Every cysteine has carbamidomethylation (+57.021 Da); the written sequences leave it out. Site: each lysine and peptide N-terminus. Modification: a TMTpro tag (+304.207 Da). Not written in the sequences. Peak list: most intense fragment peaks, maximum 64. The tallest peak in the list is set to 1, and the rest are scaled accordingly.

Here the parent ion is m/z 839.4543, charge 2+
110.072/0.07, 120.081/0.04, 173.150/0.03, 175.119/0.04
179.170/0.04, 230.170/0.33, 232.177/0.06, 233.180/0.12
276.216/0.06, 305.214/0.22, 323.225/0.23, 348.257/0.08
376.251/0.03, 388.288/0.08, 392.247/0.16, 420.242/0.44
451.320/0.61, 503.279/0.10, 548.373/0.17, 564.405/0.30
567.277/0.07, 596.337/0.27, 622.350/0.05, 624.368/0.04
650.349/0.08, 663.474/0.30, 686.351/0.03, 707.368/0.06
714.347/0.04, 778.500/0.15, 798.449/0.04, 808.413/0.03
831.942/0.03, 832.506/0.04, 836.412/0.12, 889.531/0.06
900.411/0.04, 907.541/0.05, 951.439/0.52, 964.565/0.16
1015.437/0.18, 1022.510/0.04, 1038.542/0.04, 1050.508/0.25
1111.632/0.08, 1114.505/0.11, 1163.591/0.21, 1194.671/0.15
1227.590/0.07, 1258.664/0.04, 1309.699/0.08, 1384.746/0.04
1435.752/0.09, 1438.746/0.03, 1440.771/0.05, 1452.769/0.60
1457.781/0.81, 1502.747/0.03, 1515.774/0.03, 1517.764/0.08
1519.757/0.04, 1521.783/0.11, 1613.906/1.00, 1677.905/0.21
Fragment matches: y1 +K 451.320, y2 +L 564.405, y3 +V 663.474, y4 +D 778.500, y5 +E 907.541, y6 +G 964.565, y7 +F 1111.632, y8 +M[Oxidation] 1258.664, b1 +D 420.242, b2 +M[Oxidation] 567.277, b3 +F 714.347, b5 +GE 900.411, b6 +D 1015.437, b7 +V 1114.505, b8 +L 1227.590, y5-H2O 889.531, y8-CH4SO 1194.671, b2-CH4SO 503.279, b3-CH4SO 650.349, b4-CH4SO 707.368, b5-CH4SO 836.412, b6-CH4SO 951.439, b7-CH4SO 1050.508, b8-CH4SO 1163.591, a1 392.247, a3 686.351, precursor 1677.905, immonium F 120.081, cleaved tag 305.214
Best match: DM[Oxidation]FGEDVLK
Estimated confidence: 99%
Modified residues: oxidation on M2; Chemical formula: C62[13C]14H122N12[15N]4O23S; Calculated monoisotopic mass: 1676.8941 Da; Cleavages seen: 8 of 8; Protein match: GTPase IMAP family member 1 (GIMAP1, Q8WWP7); Protein positions: 137-145; Order not fixed by the main ion series: none

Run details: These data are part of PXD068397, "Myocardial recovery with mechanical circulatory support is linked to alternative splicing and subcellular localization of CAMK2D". The sample material stems from Homo sapiens. For digestion, trypsin was used. Acquisition instrument: Q Exactive HF-X. Processing: isotope clusters collapsed and converted to charge 1; other peaks left as measured.